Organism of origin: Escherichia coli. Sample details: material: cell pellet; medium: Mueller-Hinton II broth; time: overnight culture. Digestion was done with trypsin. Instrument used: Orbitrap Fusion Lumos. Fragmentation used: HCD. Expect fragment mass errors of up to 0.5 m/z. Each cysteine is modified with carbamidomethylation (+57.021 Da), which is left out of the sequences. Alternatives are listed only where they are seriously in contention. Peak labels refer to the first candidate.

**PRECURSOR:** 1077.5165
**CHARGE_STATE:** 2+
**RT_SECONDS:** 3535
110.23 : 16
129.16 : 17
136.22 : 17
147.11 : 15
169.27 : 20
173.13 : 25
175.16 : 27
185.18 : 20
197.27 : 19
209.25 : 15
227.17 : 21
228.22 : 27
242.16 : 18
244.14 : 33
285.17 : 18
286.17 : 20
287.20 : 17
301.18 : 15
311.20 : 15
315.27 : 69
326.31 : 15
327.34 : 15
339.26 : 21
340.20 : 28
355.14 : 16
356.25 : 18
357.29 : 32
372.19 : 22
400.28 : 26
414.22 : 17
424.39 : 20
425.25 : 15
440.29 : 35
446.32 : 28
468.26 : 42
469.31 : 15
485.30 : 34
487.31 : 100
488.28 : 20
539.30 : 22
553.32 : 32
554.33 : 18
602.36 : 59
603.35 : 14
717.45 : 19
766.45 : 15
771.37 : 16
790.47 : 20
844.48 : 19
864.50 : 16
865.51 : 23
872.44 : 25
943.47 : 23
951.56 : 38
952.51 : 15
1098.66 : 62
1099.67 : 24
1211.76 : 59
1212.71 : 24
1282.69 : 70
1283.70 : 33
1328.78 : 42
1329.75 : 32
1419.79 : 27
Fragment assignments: 175.16 = y1+; 487.31 = y5+; 602.36 = y6+; 864.50 = y8+; 951.56 = y9+; 1098.66 = y10+; 1211.76 = y11+; 1282.69 = y12+; 1419.79 = y13+; 173.13 = b2+; 286.17 = b3+; 872.44 = b8+; 943.47 = b9+; 285.17 = y3-H2O+; 440.29 = b5-NH3+; 315.27 = a4+; 844.48 = a8+; 717.45 = y7+ or b7-H2O+; 110.23 = Imm-H; 136.22 = Imm-Y; 488.28 = y5+ M+1; 603.35 = y6+ M+1; 952.51 = y9+ M+1; 1099.67 = y10+ M+1; 1212.71 = y11+ M+1; 1283.70 = y12+ M+1
Assignment: TALGNDYHALFSFDDALAGR
P(correct): 0.99
Modifications: none
Bond coverage: 11 of 19
Source protein: Peptidase B (pepB, P58473)
Residues: 311-330
Taxon: Escherichia coli
Precursor neutral mass: 2153.018 Da
Stretches of unproven order: T1-A2, G4-Y7, F13-D14, A16-G19